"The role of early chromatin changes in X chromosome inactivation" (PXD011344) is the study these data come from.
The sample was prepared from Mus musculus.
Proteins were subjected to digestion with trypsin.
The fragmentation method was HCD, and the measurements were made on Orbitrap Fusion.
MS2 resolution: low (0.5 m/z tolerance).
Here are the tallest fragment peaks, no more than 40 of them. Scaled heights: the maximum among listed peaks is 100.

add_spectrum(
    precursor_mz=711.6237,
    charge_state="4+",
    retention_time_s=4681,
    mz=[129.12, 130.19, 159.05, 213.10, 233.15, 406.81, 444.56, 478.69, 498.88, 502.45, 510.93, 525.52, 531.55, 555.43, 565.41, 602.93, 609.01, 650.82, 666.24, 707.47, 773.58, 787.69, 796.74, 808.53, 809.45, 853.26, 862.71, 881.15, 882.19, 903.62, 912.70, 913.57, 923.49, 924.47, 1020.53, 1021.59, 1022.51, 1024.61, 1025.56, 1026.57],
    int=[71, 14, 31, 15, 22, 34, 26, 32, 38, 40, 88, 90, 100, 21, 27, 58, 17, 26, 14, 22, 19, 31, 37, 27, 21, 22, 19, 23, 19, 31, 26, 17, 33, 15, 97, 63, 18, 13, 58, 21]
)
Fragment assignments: 565.41 y5; 808.53 y7 +GW; 923.49 y8 +D; 1020.53 y9 +P; 510.93 y9^2+; 666.24 b11^2+; 478.69 b12^3+ +C; 502.45 b13^3+ +A; 796.74 b14^2+ +S; 531.55 b14^3+; 912.70 b16^2+ +MT; 609.01 b16^3+; 129.12 y1-18; 787.69 b14-18^2+; 853.26 b15-18^2+; 903.62 b16-18^2+; 233.15 a2; 707.47 precursor-18^4+; 159.05 immonium W; 924.47 y8 M+1; 1021.59 y9 M+1
Putative peptide: FLKPVELRLPHCASMTPDGWSFALK (confidence 0.90)
Modifications: none
Formula: C132H203N33O33S2
Error: -0.2 ppm
Cleavages seen: 8 of 24
Order not fixed by the main ion series: F1-H11, M15-T16, G19-W20, S21-K25